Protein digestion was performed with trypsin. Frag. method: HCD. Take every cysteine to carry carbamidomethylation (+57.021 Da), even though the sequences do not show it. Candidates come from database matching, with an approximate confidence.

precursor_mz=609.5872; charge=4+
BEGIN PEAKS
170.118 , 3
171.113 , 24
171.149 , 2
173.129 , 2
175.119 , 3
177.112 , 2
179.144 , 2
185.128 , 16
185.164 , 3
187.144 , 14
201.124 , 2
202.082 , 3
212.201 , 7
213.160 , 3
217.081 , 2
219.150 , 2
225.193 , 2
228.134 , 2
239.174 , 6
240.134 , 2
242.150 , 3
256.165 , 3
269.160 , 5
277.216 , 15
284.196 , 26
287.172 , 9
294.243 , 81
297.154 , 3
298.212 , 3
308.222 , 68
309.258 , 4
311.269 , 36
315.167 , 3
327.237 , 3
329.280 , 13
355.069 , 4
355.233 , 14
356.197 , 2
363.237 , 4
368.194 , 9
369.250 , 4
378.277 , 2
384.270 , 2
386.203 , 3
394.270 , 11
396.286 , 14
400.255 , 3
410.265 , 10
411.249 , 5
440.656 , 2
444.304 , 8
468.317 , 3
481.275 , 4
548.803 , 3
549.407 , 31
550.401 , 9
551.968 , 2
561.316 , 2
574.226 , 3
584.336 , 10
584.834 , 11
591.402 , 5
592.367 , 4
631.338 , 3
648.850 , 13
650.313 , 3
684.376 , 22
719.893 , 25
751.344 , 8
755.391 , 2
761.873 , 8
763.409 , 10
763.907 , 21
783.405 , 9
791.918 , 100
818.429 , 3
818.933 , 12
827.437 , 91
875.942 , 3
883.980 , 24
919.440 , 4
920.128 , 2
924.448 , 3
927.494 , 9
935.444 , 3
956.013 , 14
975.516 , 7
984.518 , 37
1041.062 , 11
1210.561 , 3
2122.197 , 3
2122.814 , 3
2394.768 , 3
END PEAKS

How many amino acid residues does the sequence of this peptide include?
Residues: 25.

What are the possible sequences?
AVLALGGSLAGSAAEASHLVTDRIR
Reliability: 0.90

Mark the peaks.
171.113 = b2 | 173.129 = internal-SL-CO | 175.119 = y1 | 185.128 = internal-LA | 185.164 = internal-VL-CO | 201.124 = internal-SL | 202.082 = internal-GGS | 213.160 = internal-VL | 217.081 = internal-TD | 228.134 = internal-LGG | 242.150 = internal-ALG | 284.196 = b3 | 298.212 = internal-LAL | 315.167 = internal-LGGS | 327.237 = a4 | 355.233 = b4 | 444.304 = y3 | 468.317 = b5 | 551.968 = y16+++ | 584.336 = y10++ | 584.834 = y10++ isotope | 648.850 = y11++ | 684.376 = y12++ | 719.893 = y13++ | 763.409 = y14++ | 783.405 = y15-NH3++ | 791.918 = y15++ | 818.429 = y16-H2O++ | 818.933 = y16-NH3++ | 827.437 = y16++ | 883.980 = y17++ | 927.494 = y18++ | 956.013 = y19++ | 975.516 = y20-H2O++ | 984.518 = y20++ | 1041.062 = y21++